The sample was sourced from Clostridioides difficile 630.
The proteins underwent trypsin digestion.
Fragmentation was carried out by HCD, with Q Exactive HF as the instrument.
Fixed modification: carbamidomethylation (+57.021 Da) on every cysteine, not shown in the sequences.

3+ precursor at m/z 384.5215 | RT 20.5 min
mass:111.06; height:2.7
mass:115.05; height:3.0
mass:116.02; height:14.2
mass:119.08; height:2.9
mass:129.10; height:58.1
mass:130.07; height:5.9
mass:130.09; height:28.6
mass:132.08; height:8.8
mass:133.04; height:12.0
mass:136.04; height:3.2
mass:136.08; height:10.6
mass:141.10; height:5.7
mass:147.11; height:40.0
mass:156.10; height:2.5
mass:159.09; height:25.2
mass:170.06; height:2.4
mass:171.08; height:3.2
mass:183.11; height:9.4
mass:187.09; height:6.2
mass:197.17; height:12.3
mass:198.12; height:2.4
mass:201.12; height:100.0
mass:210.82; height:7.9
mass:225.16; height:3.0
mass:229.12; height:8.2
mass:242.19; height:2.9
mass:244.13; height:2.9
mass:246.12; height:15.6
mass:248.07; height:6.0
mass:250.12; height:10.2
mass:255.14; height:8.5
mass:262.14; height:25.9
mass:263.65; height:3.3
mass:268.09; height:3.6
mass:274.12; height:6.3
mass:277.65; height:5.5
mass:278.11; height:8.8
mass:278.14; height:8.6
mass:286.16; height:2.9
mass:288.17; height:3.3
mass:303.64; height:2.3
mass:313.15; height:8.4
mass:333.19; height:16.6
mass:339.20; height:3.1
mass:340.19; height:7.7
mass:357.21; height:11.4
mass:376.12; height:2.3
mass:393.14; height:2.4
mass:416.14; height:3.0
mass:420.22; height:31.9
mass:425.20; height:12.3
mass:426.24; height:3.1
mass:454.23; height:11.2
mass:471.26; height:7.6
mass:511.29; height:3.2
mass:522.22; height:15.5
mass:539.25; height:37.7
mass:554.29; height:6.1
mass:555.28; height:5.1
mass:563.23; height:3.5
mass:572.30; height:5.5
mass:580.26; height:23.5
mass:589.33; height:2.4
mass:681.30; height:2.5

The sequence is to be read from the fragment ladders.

The neutral mass calculated from the precursor m/z 384.5215 and charge 3+ is 1150.543 Da.

y ladder, starting at 19.018 for water plus a proton, read from the C-terminus:
y1 147.11: +128.09 = K
y2 333.19: +186.08 = W
y3 420.22: +87.03 = S
y4 580.26: +160.04 = C(+57.02)
y5 681.30: +101.04 = T
From the last y ion to the whole peptide (MH+): 470.25 = unidentified residues

The b series is read from the N-terminus and starts from a proton (1.007):
b2 242.19: +241.18 = a gap that fits K + L/I (order open)
b3 357.21: +115.02 = D
b4 471.26: +114.05 = N
b5 572.30: +101.04 = T

Combined: [gap 241.18]DNTCSWK. These steps give only the mass of each gap.

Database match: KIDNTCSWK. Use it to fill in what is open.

Gap 241.18 -> KI (241.179)
The whole peptide comes to 1150.544 Da, against 1150.543 measured.

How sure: very high
Matched peaks:
ion	m/z
y(1)	147.11
y(2)	333.19
y(3)	420.22
y(4)	580.26
y(5)	681.30
b(2)	242.19
b(3)	357.21
b(4)	471.26
b(5)	572.30
y(1)-18	129.10
y(1)-17	130.09
y(4)-17	563.23
b(2)-17	225.16
b(3)-18	339.20
b(3)-17	340.19
b(4)-17	454.23
b(5)-18	554.29
b(5)-17	555.28
b(5)-18^2	277.65
b(5)-17^2	278.14
imm(C(cam))	133.04
imm(W)	159.09